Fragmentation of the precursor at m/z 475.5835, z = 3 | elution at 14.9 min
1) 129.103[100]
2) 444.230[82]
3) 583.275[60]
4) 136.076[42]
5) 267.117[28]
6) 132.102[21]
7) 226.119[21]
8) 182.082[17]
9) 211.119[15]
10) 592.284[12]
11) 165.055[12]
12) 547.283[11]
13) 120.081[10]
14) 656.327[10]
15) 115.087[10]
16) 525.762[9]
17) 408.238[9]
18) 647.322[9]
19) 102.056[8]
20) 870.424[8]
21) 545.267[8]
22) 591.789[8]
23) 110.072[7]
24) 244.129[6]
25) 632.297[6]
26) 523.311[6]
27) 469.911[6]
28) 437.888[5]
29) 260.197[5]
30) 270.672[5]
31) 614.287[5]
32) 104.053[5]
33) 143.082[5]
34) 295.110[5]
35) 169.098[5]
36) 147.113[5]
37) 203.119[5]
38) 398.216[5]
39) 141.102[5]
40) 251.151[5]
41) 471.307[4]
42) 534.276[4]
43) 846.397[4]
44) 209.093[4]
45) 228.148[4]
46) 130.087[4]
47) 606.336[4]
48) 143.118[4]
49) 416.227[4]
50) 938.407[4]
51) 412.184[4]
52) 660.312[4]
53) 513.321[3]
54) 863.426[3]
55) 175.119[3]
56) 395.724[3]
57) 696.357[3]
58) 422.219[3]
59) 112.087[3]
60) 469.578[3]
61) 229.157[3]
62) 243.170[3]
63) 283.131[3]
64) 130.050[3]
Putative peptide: ARVGRMTDYDKL 0.99
PTMs: none; Molecular formula: C60H101N19O19S; Calculated monoisotopic mass: 1423.7242 Da; Mass error: +3.1 ppm; Share of listed intensity explained: 42%; Bonds covered: 6 of 11; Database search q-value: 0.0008; From protein: DNA-directed RNA polymerase subunit alpha (rpoA, A0A0K2G9L2); Location: 188-199
Annotation: 104.053 (Imm-M); 112.087 (Imm-R-NH3); 132.102 (y1); 136.076 (Imm-Y); 211.119 (b2-NH3); 228.148 (b2); 243.170 (y2-NH3); 244.129 (int(DK)); 260.197 (y2); 270.672 (b5^2+); 444.230 (b8^2+); 469.578 (precursor-H2O^3+); 469.911 (precursor-NH3^3+); 523.311 (b5-NH3); 525.762 (b9^2+); 583.275 (b10^2+); 647.322 (b11^2+); 870.424 (b8-NH3)

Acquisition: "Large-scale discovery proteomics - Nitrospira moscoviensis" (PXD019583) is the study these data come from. Organism of origin: Nitrospira moscoviensis. Experimental condition: strain: M-1; genome: NZ_CP011801.1; material: cells; medium: NOB mineral salts medium with nitrite; setting: membrane bioreactor, steady state; extract: membrane protein fraction (DDM solubilised). Proteins were digested with chymotrypsin. MS used: Q Exactive.